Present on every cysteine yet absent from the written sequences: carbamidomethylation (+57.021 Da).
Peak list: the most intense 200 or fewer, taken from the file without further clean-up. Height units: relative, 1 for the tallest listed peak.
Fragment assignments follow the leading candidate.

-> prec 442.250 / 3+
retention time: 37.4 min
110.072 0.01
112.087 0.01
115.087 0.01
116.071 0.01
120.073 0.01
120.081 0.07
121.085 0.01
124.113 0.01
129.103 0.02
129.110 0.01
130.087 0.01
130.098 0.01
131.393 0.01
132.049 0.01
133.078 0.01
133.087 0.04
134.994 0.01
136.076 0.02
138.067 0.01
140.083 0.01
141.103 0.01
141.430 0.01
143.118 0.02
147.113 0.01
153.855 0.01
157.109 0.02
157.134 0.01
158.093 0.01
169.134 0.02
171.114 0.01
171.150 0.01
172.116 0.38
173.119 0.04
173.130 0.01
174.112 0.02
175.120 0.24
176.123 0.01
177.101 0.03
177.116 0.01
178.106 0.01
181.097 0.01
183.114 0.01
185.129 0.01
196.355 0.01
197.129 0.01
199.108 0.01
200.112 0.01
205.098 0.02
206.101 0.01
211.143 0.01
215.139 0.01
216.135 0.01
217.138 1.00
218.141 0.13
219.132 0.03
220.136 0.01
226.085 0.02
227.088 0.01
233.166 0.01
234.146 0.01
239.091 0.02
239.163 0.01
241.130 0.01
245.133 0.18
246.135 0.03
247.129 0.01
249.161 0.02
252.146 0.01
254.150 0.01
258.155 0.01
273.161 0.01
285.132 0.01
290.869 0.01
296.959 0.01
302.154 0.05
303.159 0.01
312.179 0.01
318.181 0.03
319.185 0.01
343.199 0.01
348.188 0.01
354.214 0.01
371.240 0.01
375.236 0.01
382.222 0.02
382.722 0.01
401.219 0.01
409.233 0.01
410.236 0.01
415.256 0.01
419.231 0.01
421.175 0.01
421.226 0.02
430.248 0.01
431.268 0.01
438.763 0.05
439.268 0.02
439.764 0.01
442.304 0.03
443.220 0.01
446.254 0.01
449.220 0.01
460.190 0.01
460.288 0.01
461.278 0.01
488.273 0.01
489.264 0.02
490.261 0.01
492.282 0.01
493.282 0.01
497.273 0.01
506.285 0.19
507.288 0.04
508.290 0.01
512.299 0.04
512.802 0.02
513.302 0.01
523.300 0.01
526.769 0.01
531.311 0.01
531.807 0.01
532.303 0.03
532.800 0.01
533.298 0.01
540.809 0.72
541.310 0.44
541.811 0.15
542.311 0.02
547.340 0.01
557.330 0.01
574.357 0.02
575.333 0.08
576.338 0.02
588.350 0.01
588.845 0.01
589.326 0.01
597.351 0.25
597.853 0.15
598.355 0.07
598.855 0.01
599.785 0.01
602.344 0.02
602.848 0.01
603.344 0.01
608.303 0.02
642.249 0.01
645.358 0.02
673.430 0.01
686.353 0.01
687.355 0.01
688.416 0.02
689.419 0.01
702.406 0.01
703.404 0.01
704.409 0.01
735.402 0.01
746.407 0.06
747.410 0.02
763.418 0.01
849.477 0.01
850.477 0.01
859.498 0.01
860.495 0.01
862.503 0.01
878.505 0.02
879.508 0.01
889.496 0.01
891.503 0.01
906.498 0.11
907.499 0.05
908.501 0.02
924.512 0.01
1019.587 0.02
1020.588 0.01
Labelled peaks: a2 217.14 | y9++ 540.81 | y9++ 13C 541.31 | y10++ 597.35 | y1 175.12 | y4 506.29 | b2 245.13 | y10++ 13C 597.85 | y9++ 13C2 541.81 | a2 13C 218.14 | y10++ 13C2 598.36 | Imm-F 120.08 | y6-NH3 746.41 | b3 302.15 | y7++ 438.76 | y4 13C 507.29 | y8++ 512.30 | LGF internal 318.18 | b2 13C 246.14 | GF-CO internal 177.10 | y7++ 13C 439.27 | a4 421.23 | y6++ 382.22 | y9++ 13C3 542.31 | y8++ 13C 512.80 | y5-NH3 645.36 | GF internal 205.10 | LG-CO internal 143.12 | y4-NH3 489.26 | y6-NH3 13C 747.41 | y1-H2O 157.11 | y7-NH3 859.50 | y10++ 13C3 598.86 | y1-NH3 158.09 | IT-H2O internal 197.13 | y1 13C 176.12 | b3 13C 303.16 | Imm-H 110.07 | y9-H2O++ 531.81 | y4-H2O 488.27 | ITR internal 371.24 | y7-NH3 13C 860.50 | LGF internal 13C 319.19 | IT internal 215.14 | GFIT internal 419.23 | y6++ 13C 382.72 | y3 409.23 | Imm-R-NH3 112.09 | y4 13C2 508.29 | y8++ 13C2 513.30 | TR internal 258.16 | y2 312.18 | y10-H2O++ 588.35 | y7-NH3++ 430.25 | b4 449.22 | y3 13C 410.24 | LGFI internal 431.27 | LG internal 171.11 | GF internal 13C 206.10 | GF-CO internal 13C 178.11 | Imm-F 13C 121.09
Top candidate: MLGFITRPPHR, probability 0.99
Molecular formula: C60H97N19O13S | Monoisotopic mass: 1323.7234 Da | Intensity explained: 74% | Backbone bonds with an ion: 9 of 10

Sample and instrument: The analysed material came from Homo sapiens. Proteins were cut into peptides with trypsin. The method of fragmentation was HCD.